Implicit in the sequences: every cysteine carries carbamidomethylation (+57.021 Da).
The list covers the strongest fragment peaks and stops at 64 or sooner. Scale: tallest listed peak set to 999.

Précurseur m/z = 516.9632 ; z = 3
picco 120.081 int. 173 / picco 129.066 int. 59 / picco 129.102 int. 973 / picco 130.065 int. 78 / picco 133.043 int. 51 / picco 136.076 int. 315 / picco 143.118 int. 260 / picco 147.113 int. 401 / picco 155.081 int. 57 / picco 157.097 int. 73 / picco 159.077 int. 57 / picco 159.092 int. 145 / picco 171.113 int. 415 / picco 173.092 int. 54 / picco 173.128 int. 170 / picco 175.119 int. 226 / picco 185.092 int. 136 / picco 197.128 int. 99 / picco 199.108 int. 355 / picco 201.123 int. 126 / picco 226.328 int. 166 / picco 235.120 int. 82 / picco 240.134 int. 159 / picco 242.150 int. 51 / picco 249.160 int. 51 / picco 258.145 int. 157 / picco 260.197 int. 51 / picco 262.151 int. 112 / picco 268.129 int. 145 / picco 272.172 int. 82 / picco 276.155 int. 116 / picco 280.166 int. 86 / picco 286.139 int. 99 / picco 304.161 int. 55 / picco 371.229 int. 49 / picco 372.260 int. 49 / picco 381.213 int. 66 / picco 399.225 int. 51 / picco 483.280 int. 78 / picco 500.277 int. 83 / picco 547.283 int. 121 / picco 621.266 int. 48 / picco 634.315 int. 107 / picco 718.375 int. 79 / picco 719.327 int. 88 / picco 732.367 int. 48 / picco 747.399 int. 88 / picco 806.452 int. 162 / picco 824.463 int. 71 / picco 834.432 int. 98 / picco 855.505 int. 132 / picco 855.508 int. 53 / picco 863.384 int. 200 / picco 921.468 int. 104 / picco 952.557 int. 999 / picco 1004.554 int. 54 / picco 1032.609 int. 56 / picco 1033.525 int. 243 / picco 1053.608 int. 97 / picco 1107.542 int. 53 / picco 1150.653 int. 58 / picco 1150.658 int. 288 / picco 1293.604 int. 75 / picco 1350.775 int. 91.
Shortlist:
  TPSLPTPPTREPKK (prob. 0.99)
Mods: none; Chemical formula: C69H117N19O21; Precursor mass error: +0.4 ppm; Intensity explained: 48%; Neutral mass: 1547.868 Da
Annotated peaks:
129.102: y1-H2O
147.113: y1
171.113: a2
199.108: b2
242.150: y4-H2O(2+)
258.145: a3
268.129: b3-H2O
286.139: b3
371.229: a4
372.260: y3
381.213: b4-H2O
399.225: b4
483.280: y13(3+)
855.505: y7
952.557: y8
1053.608: y9
1150.658: y10
1350.775: y12
Probable co-eluting peptide: EKADWSSLSRDEK (3+, m/z 517.59): y2 276.155, y4 547.283, y5 634.315, y6 747.399, y7 834.432, y8 921.468, y9 1107.542, y11 1293.604

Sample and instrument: The sample was obtained from Rattus norvegicus. Sample details: strain: Brown Norway; material: visual cortex; treatment: orchiectomy. The protease here was trypsin. Data were collected on Orbitrap Exploris 480.